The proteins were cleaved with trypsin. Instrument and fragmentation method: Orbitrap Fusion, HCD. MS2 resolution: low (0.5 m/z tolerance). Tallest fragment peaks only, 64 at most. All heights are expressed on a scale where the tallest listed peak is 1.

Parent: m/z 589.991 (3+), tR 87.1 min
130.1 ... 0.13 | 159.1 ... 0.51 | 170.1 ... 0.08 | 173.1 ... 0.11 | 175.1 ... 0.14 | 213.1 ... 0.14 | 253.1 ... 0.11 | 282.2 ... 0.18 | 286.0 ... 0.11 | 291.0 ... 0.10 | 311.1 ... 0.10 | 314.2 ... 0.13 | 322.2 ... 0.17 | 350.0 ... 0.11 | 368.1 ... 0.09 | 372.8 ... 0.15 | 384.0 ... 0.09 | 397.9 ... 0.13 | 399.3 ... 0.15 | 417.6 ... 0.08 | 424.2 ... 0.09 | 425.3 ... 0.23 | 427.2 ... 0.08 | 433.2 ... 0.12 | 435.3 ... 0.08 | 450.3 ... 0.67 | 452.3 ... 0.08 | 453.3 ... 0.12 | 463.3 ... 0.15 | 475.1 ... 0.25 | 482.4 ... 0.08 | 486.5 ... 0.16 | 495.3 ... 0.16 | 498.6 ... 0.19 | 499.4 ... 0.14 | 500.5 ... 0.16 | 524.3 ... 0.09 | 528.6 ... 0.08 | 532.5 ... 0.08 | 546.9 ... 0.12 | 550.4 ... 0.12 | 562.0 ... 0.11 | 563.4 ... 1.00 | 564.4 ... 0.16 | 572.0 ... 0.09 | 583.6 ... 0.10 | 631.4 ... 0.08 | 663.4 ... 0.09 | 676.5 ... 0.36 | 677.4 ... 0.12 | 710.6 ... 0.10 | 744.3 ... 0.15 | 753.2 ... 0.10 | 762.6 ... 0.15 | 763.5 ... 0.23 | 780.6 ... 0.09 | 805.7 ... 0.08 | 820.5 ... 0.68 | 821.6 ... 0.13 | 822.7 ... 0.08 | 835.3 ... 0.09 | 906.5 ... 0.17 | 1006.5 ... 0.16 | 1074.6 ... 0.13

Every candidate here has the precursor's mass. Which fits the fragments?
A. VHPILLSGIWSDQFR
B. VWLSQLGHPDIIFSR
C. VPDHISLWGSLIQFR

C, that is, VPDHISLWGSLIQFR.

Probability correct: 99%
Assigned peaks: 563.4 y4+; 820.5 y7+; 450.3 y3+; 159.1 Imm-W; 676.5 y5+; 475.1 b8++; 763.5 y6+; 322.2 y2+; 564.4 y4+ isotope; 1006.5 y8+; 372.8 b7-H2O++; 762.6 b7+; 175.1 y1+; 821.6 y7+ isotope; 1074.6 b10-H2O+; 546.9 b10++; 433.2 y3-NH3+; 677.4 y5+ isotope